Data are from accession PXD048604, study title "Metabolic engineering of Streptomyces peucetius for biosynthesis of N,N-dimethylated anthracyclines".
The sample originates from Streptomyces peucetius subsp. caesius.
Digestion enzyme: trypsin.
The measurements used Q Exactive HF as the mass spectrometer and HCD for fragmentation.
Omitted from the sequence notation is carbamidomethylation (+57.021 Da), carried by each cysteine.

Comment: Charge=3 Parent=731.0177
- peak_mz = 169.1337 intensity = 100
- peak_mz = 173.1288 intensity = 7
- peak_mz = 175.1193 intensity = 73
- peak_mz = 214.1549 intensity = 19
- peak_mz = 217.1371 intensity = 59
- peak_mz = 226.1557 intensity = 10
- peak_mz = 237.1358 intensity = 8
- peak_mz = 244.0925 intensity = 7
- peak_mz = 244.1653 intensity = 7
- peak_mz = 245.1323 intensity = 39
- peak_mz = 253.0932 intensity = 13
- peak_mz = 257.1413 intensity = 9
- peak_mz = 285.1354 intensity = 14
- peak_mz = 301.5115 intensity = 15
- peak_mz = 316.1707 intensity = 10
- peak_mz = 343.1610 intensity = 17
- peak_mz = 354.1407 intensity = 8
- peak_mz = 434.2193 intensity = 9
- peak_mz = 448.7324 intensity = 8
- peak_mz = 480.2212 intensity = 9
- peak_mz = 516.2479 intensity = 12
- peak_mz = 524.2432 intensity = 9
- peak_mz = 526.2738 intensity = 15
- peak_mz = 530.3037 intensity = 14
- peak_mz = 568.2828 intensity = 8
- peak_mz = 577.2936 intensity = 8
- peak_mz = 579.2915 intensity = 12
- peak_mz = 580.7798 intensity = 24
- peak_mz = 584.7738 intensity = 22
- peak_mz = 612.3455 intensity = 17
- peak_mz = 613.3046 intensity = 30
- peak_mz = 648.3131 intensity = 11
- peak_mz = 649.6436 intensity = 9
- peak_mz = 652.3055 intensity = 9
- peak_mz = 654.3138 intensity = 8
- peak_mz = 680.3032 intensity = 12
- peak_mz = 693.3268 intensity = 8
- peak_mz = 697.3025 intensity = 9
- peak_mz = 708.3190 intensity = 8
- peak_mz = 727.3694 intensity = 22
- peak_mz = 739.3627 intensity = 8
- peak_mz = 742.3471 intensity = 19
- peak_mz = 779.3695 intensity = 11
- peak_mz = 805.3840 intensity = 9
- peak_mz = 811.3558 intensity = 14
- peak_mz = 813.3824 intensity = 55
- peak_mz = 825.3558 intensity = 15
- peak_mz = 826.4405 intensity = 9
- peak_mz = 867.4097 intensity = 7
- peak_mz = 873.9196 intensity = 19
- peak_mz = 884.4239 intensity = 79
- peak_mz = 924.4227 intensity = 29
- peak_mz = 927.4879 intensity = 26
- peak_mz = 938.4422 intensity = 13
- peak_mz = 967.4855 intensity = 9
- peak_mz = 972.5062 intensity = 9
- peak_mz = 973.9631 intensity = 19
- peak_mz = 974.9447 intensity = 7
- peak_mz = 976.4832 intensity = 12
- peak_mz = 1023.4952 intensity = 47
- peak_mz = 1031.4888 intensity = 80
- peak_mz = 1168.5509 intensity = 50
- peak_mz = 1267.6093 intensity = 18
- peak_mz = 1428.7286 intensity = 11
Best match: LMAEHDQVVHFAAESHVDR 0.99
Modifications: none | Cleavages seen: 16 of 18 | From protein: dTDP-glucose 4,6-dehydratase (rfbB, A0ABY6I541) | Observed mass: 2190.031 Da | Residues the ladder does not order: H16-D18
Marked peaks:
- peak_mz = 169.1337 intensity = 100 label = unassigned
- peak_mz = 173.1288 intensity = 7 label = unassigned
- peak_mz = 175.1193 intensity = 73 label = y1
- peak_mz = 214.1549 intensity = 19 label = unassigned
- peak_mz = 217.1371 intensity = 59 label = a2
- peak_mz = 226.1557 intensity = 10 label = unassigned
- peak_mz = 237.1358 intensity = 8 label = internal-VH
- peak_mz = 244.0925 intensity = 7 label = internal-DQ
- peak_mz = 244.1653 intensity = 7 label = unassigned
- peak_mz = 245.1323 intensity = 39 label = b2
- peak_mz = 253.0932 intensity = 13 label = internal-HD
- peak_mz = 257.1413 intensity = 9 label = internal-HF-28
- peak_mz = 285.1354 intensity = 14 label = internal-HF
- peak_mz = 301.5115 intensity = 15 label = unassigned
- peak_mz = 316.1707 intensity = 10 label = b3
- peak_mz = 343.1610 intensity = 17 label = internal-DQV
- peak_mz = 354.1407 intensity = 8 label = internal-ESH
- peak_mz = 434.2193 intensity = 9 label = unassigned
- peak_mz = 448.7324 intensity = 8 label = unassigned
- peak_mz = 480.2212 intensity = 9 label = internal-HDQV
- peak_mz = 516.2479 intensity = 12 label = y9^2+
- peak_mz = 524.2432 intensity = 9 label = unassigned
- peak_mz = 526.2738 intensity = 15 label = y4
- peak_mz = 530.3037 intensity = 14 label = unassigned
- peak_mz = 568.2828 intensity = 8 label = unassigned
- peak_mz = 577.2936 intensity = 8 label = unassigned
- peak_mz = 579.2915 intensity = 12 label = unassigned
- peak_mz = 580.7798 intensity = 24 label = b10^2+
- peak_mz = 584.7738 intensity = 22 label = y10^2+
- peak_mz = 612.3455 intensity = 17 label = unassigned
- peak_mz = 613.3046 intensity = 30 label = y5
- peak_mz = 648.3131 intensity = 11 label = unassigned
- peak_mz = 649.6436 intensity = 9 label = y17^3+
- peak_mz = 652.3055 intensity = 9 label = unassigned
- peak_mz = 654.3138 intensity = 8 label = b11^2+
- peak_mz = 680.3032 intensity = 12 label = unassigned
- peak_mz = 693.3268 intensity = 8 label = y18^3+
- peak_mz = 697.3025 intensity = 9 label = b6
- peak_mz = 708.3190 intensity = 8 label = unassigned
- peak_mz = 727.3694 intensity = 22 label = unassigned
- peak_mz = 739.3627 intensity = 8 label = y13-17^2+
- peak_mz = 742.3471 intensity = 19 label = y6
- peak_mz = 779.3695 intensity = 11 label = unassigned
- peak_mz = 805.3840 intensity = 9 label = y14^2+
- peak_mz = 811.3558 intensity = 14 label = unassigned
- peak_mz = 813.3824 intensity = 55 label = y7
- peak_mz = 825.3558 intensity = 15 label = b7
- peak_mz = 826.4405 intensity = 9 label = unassigned
- peak_mz = 867.4097 intensity = 7 label = unassigned
- peak_mz = 873.9196 intensity = 19 label = y15^2+
- peak_mz = 884.4239 intensity = 79 label = y8
- peak_mz = 924.4227 intensity = 29 label = b8
- peak_mz = 927.4879 intensity = 26 label = unassigned
- peak_mz = 938.4422 intensity = 13 label = y16^2+
- peak_mz = 967.4855 intensity = 9 label = unassigned
- peak_mz = 972.5062 intensity = 9 label = unassigned
- peak_mz = 973.9631 intensity = 19 label = y17^2+
- peak_mz = 974.9447 intensity = 7 label = unassigned
- peak_mz = 976.4832 intensity = 12 label = unassigned
- peak_mz = 1023.4952 intensity = 47 label = b9
- peak_mz = 1031.4888 intensity = 80 label = y9
- peak_mz = 1168.5509 intensity = 50 label = y10
- peak_mz = 1267.6093 intensity = 18 label = y11
- peak_mz = 1428.7286 intensity = 11 label = unassigned